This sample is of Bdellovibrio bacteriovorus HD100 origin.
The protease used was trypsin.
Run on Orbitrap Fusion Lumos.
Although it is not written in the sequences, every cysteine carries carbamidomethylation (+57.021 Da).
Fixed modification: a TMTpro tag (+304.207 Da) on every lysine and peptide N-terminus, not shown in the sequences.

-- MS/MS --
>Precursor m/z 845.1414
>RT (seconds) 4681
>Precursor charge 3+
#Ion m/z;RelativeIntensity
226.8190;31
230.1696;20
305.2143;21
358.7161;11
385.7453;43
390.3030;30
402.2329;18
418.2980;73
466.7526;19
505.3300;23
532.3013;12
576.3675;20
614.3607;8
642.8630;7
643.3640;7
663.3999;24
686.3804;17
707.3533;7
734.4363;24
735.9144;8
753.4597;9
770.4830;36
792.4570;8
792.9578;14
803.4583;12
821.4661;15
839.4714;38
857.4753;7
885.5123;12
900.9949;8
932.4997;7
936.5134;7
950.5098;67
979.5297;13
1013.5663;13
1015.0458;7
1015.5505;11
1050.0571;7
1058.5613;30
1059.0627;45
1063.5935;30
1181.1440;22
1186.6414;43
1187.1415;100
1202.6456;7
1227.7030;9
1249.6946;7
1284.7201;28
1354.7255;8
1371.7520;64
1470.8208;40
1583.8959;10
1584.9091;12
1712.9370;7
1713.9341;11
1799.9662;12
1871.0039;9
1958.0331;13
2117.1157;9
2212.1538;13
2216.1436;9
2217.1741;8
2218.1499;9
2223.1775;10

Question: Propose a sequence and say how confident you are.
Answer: ISASASEIVSGTLQDYKR (confident)

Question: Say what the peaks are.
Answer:
mz,ion
770.4830,y3 +YKR
385.7453,y3^2
885.5123,y4 +D
1013.5663,y5 +Q
1227.7030,y7 +TL
1284.7201,y8 +G
642.8630,y8^2
1371.7520,y9 +S
686.3804,y9^2
1470.8208,y10 +V
735.9144,y10^2
1583.8959,y11 +I
792.4570,y11^2
1712.9370,y12 +E
1799.9662,y13 +S
1871.0039,y14 +A
1958.0331,y15 +S
979.5297,y15^2
1015.0458,y16^2 +A
1058.5613,y17^2 +S
418.2980,b1 +I
505.3300,b2 +S
576.3675,b3 +A
663.3999,b4 +S
734.4363,b5 +A
821.4661,b6 +S
950.5098,b7 +E
1063.5935,b8 +I
1249.6946,b10 +VS
753.4597,y3-17
1354.7255,y9-17
1050.0571,y17-17^2
803.4583,b6-18
932.4997,b7-18
390.3030,a1
839.4714,precursor-17^3
305.2143,whole tag
643.3640,y8^2+i
792.9578,y11^2+i
1015.5505,y16^2+i
1059.0627,y17^2+i
1584.9091,y11+i
1713.9341,y12+i

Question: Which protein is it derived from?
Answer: Tail-specific protease (prc, Q6MP94), residues 454 to 471.

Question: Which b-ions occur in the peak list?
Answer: b1, b2, b3, b4, b5, b6, b7, b8 and b10.

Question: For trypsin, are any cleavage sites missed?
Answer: 1: after K17.